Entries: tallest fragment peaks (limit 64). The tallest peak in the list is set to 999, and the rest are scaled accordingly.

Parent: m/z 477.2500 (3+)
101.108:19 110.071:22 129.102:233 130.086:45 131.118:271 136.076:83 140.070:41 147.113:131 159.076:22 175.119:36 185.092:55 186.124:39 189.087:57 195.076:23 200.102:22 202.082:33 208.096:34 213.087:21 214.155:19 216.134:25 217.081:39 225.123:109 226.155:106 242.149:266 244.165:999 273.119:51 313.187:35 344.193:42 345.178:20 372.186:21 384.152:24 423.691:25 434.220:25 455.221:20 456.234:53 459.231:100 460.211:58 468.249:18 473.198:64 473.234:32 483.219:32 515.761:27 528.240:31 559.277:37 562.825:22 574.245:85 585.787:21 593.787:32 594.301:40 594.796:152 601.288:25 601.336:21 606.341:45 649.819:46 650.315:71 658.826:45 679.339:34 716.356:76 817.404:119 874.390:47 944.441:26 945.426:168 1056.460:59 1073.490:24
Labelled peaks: 101.11 [immonium K]; 129.10 [y1-H2O]; 130.09 [y1-NH3]; 147.11 [y1]; 159.08 [internal-AS]; 185.09 [internal-DP-CO]; 189.09 [internal-TN[+0.9840]-CO]; 200.10 [internal-QA]; 202.08 [internal-SN]; 213.09 [internal-DP]; 214.16 [a2]; 217.08 [internal-TN[+0.9840]]; 225.12 [b2-NH3]; 226.16 [y2-H2O]; 242.15 [b2]; 244.17 [y2]; 273.12 [internal-ASN]; 313.19 [b3]; 345.18 [internal-TN[+0.9840]K]; 372.19 [internal-ASNV]; 455.22 [y4-H2O]; 473.20 [internal-N[+0.9840]KND]; 473.23 [y4]; 515.76 [y9++]; 559.28 [y10++]; 585.79 [y11-H2O++]; 593.79 [b11++]; 594.80 [y11++]; 649.82 [y12-H2O++]; 650.32 [y12-NH3++]; 658.83 [y12++]; 716.36 [y6]; 817.40 [y7]
ID: LQASNVTN[+0.9840]KNDPK (98%)
Precursor error: +5.1 ppm; From protein: RNA-binding protein Raly (RALY, Q9UKM9); Location: 5-17; Species: Homo sapiens; Measured neutral mass: 1428.728 Da; Residues whose order the peaks leave open: N5-V6, N8-K9, N10-D11

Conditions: The origin of the sample is Homo sapiens. The study develops serial RNA interactome capture (serIC), repeated oligo-dT purification of UV-crosslinked poly(A) RNA-protein complexes, and applies it to nuclei of proliferating K562 cells to define the nuclear RNA-binding proteome. UV-crosslinked samples are compared with non-crosslinked controls across several replicate experiments. Whole proteomes of nuclear and cytoplasmic fractions are also measured for protein abundance. Conditions of this sample: strain: K562; material: nuclei; treatment: UV crosslinking; dose: 0.4 J/cm2 UVC; extract: serial poly(A) RNA interactome capture; method: nanoLC-MS/MS Q Exactive Plus, data-dependent; fraction: strong anion exchange pH 11. Proteolysis: trypsin. The peptide ions were fragmented by HCD.